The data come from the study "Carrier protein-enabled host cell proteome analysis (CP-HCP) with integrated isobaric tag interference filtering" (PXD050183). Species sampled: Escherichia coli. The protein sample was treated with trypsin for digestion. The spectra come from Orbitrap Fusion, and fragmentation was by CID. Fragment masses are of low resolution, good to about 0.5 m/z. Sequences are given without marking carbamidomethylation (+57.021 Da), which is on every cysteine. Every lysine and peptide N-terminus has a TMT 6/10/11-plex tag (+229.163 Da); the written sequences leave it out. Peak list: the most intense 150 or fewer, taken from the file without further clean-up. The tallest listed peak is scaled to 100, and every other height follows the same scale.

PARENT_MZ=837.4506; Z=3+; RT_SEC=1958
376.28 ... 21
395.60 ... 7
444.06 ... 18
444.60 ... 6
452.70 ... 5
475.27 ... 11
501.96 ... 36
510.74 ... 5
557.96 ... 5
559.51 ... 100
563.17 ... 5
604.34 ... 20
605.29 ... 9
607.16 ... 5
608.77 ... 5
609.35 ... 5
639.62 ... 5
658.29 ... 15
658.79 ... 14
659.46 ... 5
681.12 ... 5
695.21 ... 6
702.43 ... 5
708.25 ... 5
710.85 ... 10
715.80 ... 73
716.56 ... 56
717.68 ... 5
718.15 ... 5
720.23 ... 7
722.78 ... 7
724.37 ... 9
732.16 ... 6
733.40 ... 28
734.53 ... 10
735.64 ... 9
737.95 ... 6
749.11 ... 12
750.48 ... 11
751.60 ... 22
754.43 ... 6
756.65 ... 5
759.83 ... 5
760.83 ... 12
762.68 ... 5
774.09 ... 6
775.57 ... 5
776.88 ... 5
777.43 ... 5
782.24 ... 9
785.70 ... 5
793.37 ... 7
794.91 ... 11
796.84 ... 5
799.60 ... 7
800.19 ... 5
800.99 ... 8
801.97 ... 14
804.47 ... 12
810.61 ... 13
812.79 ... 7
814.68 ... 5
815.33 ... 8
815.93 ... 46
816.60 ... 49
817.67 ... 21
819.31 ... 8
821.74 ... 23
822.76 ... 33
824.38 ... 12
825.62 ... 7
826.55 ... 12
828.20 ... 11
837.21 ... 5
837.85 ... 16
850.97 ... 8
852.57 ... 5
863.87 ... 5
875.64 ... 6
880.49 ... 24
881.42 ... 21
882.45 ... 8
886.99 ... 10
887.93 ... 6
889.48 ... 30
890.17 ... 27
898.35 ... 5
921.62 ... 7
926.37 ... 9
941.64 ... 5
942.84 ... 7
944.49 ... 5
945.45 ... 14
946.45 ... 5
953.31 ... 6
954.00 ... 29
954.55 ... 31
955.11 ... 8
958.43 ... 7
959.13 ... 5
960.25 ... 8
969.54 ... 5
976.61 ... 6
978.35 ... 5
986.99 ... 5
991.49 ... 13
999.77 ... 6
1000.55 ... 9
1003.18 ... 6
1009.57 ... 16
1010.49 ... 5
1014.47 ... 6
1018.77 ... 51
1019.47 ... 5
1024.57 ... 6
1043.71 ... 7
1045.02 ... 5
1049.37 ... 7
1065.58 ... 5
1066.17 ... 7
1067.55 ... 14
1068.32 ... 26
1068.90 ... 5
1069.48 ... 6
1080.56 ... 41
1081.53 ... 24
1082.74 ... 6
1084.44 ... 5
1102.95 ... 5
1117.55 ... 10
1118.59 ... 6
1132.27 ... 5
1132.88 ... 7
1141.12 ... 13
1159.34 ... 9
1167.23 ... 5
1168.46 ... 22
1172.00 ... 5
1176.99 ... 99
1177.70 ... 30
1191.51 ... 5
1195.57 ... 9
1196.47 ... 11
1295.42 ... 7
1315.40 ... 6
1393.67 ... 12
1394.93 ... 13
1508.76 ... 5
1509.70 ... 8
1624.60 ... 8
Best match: NAKDDDVVDAEFEEVK
Confidence: firm
Chemical formula: C101[13C]12H179N22[15N]3O38; Precursor error: +5.7 ppm; Matched intensity: 36%; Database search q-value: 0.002; Protein: Chaperone protein DnaK (dnaK, P0A6Z0); Observed mass: 2509.330 Da; Specificity: one end was not made by the enzyme
Annotation: 376.28 [y1], 475.27 [y2], 501.96 [b5++], 559.51 [b6++], 604.34 [y3], 605.29 [y3 isotope], 658.29 [b8++], 715.80 [b9++], 733.40 [y4], 734.53 [y4 isotope], 751.60 [b10++], 815.93 [b11++], 880.49 [y5], 889.48 [b12++], 954.00 [b13++], 991.49 [y6-H2O], 1009.57 [y6], 1010.49 [y6 isotope], 1018.77 [b14++], 1068.32 [b15++], 1080.56 [y7], 1081.53 [y7 isotope], 1117.55 [b6], 1118.59 [b6 isotope], 1195.57 [y8], 1393.67 [y10], 1508.76 [y11]